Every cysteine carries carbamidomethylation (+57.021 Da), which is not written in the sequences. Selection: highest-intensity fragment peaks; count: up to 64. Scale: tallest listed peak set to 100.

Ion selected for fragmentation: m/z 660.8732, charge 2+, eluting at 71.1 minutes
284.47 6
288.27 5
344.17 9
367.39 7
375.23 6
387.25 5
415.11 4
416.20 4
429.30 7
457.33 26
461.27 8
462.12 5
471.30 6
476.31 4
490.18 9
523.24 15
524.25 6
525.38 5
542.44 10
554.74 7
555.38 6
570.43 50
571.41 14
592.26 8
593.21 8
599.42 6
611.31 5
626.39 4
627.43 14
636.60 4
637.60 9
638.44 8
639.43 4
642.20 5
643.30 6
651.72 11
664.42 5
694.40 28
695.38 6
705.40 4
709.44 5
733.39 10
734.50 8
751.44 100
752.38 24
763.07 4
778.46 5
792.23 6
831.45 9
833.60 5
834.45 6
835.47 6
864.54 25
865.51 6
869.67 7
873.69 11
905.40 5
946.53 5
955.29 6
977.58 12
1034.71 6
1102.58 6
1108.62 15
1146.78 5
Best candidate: LVMLLGGFDSIR
How sure: 0.99
Close rivals: none
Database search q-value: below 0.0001
Protein: Aspartate--tRNA(Asp/Asn) ligase (aspS, U1FEL5)
Measured neutral mass: 1319.732 Da
Order taken from the database: L1-V2, G7-F8
Assignments:
284.47 6 ?
288.27 5 y2
344.17 9 b3
367.39 7 ?
375.23 6 y3
387.25 5 ?
415.11 4 ?
416.20 4 ?
429.30 7 a4
457.33 26 b4
461.27 8 ?
462.12 5 ?
471.30 6 ?
476.31 4 ?
490.18 9 y4
523.24 15 ?
524.25 6 ?
525.38 5 ?
542.44 10 a5
554.74 7 ?
555.38 6 ?
570.43 50 b5
571.41 14 b5 isotope
592.26 8 ?
593.21 8 ?
599.42 6 a6
611.31 5 ?
626.39 4 ?
627.43 14 b6
636.60 4 ?
637.60 9 ?
638.44 8 ?
639.43 4 ?
642.20 5 ?
643.30 6 ?
651.72 11 p-H2O²⁺
664.42 5 ?
694.40 28 y6
695.38 6 y6 isotope
705.40 4 ?
709.44 5 ?
733.39 10 y7-H2O
734.50 8 ?
751.44 100 y7
752.38 24 y7 isotope
763.07 4 ?
778.46 5 ?
792.23 6 ?
831.45 9 b8
833.60 5 ?
834.45 6 ?
835.47 6 ?
864.54 25 y8
865.51 6 y8 isotope
869.67 7 ?
873.69 11 ?
905.40 5 ?
946.53 5 b9
955.29 6 ?
977.58 12 y9
1034.71 6 ?
1102.58 6 ?
1108.62 15 y10
1146.78 5 b11

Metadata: The origin of the sample is Cutibacterium granulosum DSM 20700. Proteolysis: trypsin. Run on Orbitrap Fusion Lumos, fragmented with CID. Expect fragment mass errors of up to 0.5 m/z.